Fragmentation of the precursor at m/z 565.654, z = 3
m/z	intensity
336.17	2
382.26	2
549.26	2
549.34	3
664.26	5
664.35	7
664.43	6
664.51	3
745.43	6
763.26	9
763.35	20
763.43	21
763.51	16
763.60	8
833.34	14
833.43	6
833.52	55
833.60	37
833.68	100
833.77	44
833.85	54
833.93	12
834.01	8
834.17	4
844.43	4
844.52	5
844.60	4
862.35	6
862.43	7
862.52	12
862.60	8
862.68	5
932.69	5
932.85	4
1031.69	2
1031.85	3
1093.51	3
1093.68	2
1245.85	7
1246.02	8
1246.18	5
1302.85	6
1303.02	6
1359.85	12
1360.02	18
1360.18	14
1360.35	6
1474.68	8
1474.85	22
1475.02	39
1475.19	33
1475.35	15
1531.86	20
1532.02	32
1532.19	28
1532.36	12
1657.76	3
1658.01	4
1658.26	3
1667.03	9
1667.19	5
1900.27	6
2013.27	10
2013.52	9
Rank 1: YGDGGVDVVPIIHLLK (fairly high)
PTMs: none; Formula: C79H127N19O22; Share of listed intensity explained: 31%; Observed mass: 1693.940 Da
Fragment matches:
336.17,b3
382.26,b8++
549.34,b6
664.35,b7
745.43,b8-H2O
763.43,b8
833.68,y7
844.52,b9-H2O
862.52,b9
932.69,y8
1031.85,y9
1246.02,y11
1303.02,y12
1360.02,y13
1475.02,y14
1532.02,y15

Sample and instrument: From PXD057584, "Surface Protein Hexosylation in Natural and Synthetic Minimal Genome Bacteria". The study's record names Mycoplasmoides genitalium G37 and Mycoplasma mycoides subsp. capri str. GM12. The sample: strain: JCVI-Syn3A; material: membrane-enriched cell fraction; genotype: synthetic minimal genome; medium: SP4 medium with 3 mg/mL maltose; time: stationary phase; extract: trypsin/Lys-C digest, C18 cleanup. Digestion protease: trypsin. Which instrument? LTQ Orbitrap Velos Pro. Fragment m/z values are accurate only to about 0.5.